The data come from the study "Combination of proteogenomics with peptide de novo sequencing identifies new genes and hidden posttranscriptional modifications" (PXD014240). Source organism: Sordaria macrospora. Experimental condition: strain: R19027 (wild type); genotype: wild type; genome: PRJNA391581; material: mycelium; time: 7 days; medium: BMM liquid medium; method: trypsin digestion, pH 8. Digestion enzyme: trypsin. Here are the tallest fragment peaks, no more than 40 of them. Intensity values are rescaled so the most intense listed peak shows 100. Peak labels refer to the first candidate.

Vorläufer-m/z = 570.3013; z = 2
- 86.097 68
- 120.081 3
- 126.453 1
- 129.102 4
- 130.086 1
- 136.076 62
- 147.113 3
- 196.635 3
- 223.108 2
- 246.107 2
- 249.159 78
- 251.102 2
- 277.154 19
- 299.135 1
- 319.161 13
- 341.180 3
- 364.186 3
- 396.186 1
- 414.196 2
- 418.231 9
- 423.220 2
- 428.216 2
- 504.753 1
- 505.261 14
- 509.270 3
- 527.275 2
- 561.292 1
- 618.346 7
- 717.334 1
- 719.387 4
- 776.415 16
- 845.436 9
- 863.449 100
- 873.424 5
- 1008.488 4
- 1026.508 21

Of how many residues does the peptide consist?
A total of 11 residues.

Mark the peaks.
147.11 y1 +K, 319.16 y3 +GD, 418.23 y4 +V, 505.26 y5 +S, 618.35 y6 +L, 719.39 y7 +T, 776.42 y8 +G, 863.45 y9 +S, 1026.51 y10 +Y, 277.15 b2 +IY, 364.19 b3 +S, 129.10 y1-H2O, 130.09 y1-NH3, 845.44 y9-H2O, 423.22 y9-H2O²⁺, 1008.49 y10-H2O, 504.75 y10-H2O²⁺, 249.16 a2, 561.29 precursor-H2O²⁺, 223.11 int. YS-CO, 246.11 int. SGT, 251.10 int. YS, 86.10 L/I immonium, 136.08 Y immonium

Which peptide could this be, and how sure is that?
IYSGTLSVGDK
ID confidence: 99%
Not ruled out: none found